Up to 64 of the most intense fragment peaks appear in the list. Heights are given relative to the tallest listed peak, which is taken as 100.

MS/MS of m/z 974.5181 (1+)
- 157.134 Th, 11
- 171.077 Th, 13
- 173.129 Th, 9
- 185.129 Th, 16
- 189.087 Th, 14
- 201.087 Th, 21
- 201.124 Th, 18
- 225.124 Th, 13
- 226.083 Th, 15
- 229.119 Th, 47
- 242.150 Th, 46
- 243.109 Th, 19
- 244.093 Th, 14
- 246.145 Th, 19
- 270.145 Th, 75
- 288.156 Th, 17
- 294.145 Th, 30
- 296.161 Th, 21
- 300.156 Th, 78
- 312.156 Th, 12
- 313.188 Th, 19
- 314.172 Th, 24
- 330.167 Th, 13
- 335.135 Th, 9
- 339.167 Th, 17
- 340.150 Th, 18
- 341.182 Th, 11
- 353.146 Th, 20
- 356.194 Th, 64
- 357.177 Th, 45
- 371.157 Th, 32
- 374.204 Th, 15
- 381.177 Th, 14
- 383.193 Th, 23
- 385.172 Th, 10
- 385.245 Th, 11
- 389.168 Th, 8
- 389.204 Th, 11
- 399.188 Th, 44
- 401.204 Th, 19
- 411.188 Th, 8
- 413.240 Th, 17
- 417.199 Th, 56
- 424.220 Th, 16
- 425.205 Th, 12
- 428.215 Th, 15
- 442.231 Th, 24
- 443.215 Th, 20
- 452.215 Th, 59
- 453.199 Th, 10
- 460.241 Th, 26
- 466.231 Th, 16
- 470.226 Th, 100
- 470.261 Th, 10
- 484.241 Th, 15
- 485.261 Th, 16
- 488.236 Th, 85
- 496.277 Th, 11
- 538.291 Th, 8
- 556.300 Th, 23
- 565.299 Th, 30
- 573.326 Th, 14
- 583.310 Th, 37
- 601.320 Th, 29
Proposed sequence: STVEALQNL
Estimated probability: 0.99
Mods: none; Chemical formula: C41H71N11O16; Calculated mass: 973.5080 Da; Error: +2.9 ppm; Explained intensity: 48%; Backbone bonds with an ion: 6 of 8; Observed mass: 973.511 Da
Marked peaks: 189.087: b2, 246.145: y2, 288.156: b3, 296.161: int(EAL-H2O), 300.156: int(VEA), 312.156: int(TVE-H2O), 313.188: int(ALQ), 314.172: int(EAL), 330.167: int(TVE), 356.194: y3-H2O, 374.204: y3, 389.204: a4, 399.188: b4-H2O, 401.204: int(TVEA), 413.240: int(VEAL), 417.199: b4, 442.231: int(EALQ), 460.241: a5, 470.226: b5-H2O, 470.261: y4-NH3, 488.236: b5, 573.326: a6, 583.310: b6-H2O, 601.320: b6

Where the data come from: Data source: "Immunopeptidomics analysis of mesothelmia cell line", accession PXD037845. Taxon: Homo sapiens. Which protease was used? None; the peptides were measured undigested. Instrument of acquisition: Orbitrap Fusion.